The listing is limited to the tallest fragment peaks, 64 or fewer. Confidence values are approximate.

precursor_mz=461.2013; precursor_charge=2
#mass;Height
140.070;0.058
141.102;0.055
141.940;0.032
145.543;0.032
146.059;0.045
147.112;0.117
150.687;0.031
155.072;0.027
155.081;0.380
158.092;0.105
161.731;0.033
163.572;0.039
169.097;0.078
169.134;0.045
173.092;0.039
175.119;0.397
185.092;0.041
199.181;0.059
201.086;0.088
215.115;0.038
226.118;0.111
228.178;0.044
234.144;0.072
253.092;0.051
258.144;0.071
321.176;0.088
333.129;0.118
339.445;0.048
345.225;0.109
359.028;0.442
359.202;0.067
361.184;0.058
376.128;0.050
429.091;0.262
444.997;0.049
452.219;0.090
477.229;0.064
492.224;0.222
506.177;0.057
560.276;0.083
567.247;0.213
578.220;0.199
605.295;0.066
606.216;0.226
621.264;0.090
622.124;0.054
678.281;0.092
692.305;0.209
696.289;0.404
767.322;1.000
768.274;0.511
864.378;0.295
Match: GPAEDMSSK
Est. probability: 0.99
Other possibilities: none
Modifications: none
Chemical formula: C36H60N10O16S
Calculated monoisotopic mass: 920.3909 Da
Matched intensity: 39%
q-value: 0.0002
Neutral mass: 920.388 Da
Stretches of unproven order: none
Annotated peaks: y1 (147.11); b2 (155.08); b3 (226.12); y2 (234.14); y3 (321.18); y4 (452.22); y5 (567.25); y6-H2O (678.28); y6 (696.29); y7 (767.32); y8 (864.38)

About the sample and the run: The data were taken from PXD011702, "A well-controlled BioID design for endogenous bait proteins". The biological material was derived from Homo sapiens. Recorded for this sample: strain: HCT116; material: cells; treatment: doxorubicin and biotin; dose: doxorubicin 1 µM; biotin 50 µM; time: 24 h; medium: McCoy's 5A with dialyzed FBS; extract: streptavidin enrichment of biotinylated proteins. Proteins were proteolysed with trypsin. Instrument = Q Exactive. Fragment m/z values are singly charged equivalents where a charge could be assigned, and as recorded otherwise.